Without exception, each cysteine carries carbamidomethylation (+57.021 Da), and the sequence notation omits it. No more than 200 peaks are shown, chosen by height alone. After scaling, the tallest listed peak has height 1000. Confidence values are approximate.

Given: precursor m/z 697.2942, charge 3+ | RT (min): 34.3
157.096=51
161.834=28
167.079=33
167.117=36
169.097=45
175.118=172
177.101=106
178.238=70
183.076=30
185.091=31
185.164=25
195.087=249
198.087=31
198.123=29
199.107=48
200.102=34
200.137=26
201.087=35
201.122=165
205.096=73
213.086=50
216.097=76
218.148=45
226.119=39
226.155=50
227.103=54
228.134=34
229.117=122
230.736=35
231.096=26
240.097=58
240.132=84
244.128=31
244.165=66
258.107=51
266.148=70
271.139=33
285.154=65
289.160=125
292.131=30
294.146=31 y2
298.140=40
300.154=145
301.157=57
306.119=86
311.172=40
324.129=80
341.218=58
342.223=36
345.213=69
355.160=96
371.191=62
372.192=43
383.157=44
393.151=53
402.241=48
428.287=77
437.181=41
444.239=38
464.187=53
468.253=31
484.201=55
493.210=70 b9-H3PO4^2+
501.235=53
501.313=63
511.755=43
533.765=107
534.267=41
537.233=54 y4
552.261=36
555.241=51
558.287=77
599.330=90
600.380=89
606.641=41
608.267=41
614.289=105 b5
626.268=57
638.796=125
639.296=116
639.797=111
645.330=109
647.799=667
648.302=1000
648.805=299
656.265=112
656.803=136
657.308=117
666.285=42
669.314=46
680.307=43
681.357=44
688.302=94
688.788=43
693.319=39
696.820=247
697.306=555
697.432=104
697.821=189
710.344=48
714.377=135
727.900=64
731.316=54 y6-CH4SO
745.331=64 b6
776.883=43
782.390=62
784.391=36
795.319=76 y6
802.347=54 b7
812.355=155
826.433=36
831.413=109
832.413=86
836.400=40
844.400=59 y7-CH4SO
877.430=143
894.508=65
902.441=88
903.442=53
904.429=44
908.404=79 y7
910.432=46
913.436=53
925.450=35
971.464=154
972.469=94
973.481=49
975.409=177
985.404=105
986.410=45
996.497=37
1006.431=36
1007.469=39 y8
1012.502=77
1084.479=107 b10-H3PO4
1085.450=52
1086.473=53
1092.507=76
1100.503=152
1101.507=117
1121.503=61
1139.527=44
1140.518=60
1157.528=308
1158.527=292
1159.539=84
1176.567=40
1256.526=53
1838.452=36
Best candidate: NRDVEMGNS[Phospho]VIEENEM[Oxidation]K [highly likely]
Molecular formula: C79H133N24O36PS2
Matched intensity: 6%
Bonds covered: 8 of 16
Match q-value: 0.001
Taxon: Mus musculus
Neutral mass: 2088.861 Da
Order not shown by the fragments: N1-E5, N8-S9, N14-E15, M16-K17

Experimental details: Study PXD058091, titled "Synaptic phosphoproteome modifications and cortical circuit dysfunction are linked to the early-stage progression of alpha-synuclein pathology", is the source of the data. The origin of the sample is Mus musculus. Sample conditions: strain: C57; material: sensorimotor cortex homogenate; treatment: monomeric alpha-synuclein (control); time: 3 months post-injection; extract: phosphopeptide enrichment (PolyMAC). The peptides result from digestion with trypsin. Fragment spectra were generated by HCD and measured on Orbitrap Fusion Lumos.